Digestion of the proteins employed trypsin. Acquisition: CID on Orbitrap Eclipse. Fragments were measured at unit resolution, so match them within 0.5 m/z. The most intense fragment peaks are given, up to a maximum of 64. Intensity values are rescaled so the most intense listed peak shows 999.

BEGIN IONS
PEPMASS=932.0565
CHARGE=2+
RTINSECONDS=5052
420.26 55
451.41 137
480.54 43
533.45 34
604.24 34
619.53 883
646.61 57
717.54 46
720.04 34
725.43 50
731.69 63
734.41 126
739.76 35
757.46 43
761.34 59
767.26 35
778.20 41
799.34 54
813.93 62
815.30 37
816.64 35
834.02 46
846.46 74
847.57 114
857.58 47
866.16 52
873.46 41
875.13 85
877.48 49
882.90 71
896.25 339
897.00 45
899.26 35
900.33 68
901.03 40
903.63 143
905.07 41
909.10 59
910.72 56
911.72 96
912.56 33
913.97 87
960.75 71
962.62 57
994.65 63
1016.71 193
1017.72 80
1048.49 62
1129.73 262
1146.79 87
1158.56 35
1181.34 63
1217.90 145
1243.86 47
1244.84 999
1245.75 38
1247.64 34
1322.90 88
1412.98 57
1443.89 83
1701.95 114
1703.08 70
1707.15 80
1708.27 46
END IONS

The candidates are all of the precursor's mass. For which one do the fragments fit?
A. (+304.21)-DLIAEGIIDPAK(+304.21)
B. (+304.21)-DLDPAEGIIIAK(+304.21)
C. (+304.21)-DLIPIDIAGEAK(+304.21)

(+304.21)-DLIAEGIIDPAK(+304.21) (A).

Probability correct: 99%
Fragment assignments:
y1 +K(+304.21): 451.41
y3 +PA: 619.53
y4 +D: 734.41
y5 +I: 847.57
y6 +I: 960.75
y7 +G: 1017.72
y8 +E: 1146.79
y9 +A: 1217.90
y11 +LI: 1443.89
b1 +(+304.21)-D: 420.26
b2 +L: 533.45
b3 +I: 646.61
b5 +AE: 846.46
b6 +G: 903.63
b7 +I: 1016.71
b8 +I: 1129.73
b9 +D: 1244.84
b11 +PA: 1412.98
b9+i: 1245.75